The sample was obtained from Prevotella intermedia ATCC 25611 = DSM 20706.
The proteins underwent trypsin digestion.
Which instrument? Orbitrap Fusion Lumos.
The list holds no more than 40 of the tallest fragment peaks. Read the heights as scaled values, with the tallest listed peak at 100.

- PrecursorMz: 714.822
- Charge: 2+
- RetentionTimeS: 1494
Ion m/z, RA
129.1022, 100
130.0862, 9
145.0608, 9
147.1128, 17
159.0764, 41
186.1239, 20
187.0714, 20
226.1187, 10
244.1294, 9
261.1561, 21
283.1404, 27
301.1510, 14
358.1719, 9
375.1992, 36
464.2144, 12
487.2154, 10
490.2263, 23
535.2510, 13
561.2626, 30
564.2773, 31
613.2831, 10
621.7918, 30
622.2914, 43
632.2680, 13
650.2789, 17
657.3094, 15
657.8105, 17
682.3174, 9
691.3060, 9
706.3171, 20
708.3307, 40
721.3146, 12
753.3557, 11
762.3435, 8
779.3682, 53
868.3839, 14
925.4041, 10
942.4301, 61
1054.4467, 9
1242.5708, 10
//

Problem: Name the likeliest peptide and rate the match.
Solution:
1. DAN(deam)GKYAFADNNK (firm, 99%)

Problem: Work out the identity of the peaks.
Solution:
y1-H2O: 129.1022
y1-NH3: 130.0862
y1: 147.1128
a2: 159.0764
int GK: 186.1239
b2: 187.0714
y2-NH3: 244.1294
y2: 261.1561
int N(deam)GK: 301.1510
y3-NH3: 358.1719
y3: 375.1992
int N(deam)GKY: 464.2144
b5: 487.2154
y4: 490.2263
y5: 561.2626
y10^2+: 564.2773
y11-NH3^2+: 613.2831
y11^2+: 621.7918
y11^2+ iso1: 622.2914
b6-H2O: 632.2680
b6: 650.2789
y12^2+: 657.3094
y12^2+ iso1: 657.8105
y6-NH3: 691.3060
y6: 708.3307
b7: 721.3146
y7-NH3: 762.3435
y7: 779.3682
b8: 868.3839
y8-NH3: 925.4041
y8: 942.4301
b10: 1054.4467
y11: 1242.5708